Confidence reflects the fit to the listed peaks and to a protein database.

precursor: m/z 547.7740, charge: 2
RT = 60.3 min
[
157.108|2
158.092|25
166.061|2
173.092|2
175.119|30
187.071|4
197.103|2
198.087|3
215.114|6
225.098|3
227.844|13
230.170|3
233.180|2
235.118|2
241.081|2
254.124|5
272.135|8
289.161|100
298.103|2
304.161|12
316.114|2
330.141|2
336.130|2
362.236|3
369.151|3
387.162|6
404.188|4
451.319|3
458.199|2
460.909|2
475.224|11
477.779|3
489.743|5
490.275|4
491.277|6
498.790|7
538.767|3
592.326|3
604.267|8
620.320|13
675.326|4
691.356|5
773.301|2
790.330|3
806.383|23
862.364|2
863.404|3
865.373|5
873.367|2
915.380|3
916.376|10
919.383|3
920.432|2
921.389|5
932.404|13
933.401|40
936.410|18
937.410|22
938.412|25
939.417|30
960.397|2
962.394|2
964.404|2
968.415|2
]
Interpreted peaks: {"y1": 175.12, "y3": 289.16, "y4": 404.19, "y5": 475.22, "y6": 604.27, "b1": 362.24, "b2": 491.28, "b3": 620.32, "b4": 691.36, "b5": 806.38, "b6": 863.40, "b7": 920.43, "y1-H2O": 157.11, "y1-NH3": 158.09, "y2-NH3": 215.11, "y3-NH3": 272.14, "y4-NH3": 387.16, "y5-NH3": 458.20, "a3": 592.33, "precursor-H2O++": 538.77, "internal AD": 187.07, "internal EAD-H2O": 298.10, "internal EAD": 316.11}
Sequence: (tmtpro)-GEEADGGR
Match confidence: 99%
Modified residues: a TMTpro tag on the N-terminus
Explained intensity: 50%
Taxon: Homo sapiens
Order taken from the database: none

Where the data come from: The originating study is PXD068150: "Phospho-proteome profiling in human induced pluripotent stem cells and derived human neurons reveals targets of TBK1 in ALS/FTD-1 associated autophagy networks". The analysed material came from Homo sapiens. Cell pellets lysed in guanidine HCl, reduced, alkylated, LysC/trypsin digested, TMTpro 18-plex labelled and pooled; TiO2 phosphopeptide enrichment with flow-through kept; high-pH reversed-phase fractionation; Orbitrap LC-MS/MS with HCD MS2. Proteolytic enzyme: trypsin. Fragmentation mode: HCD.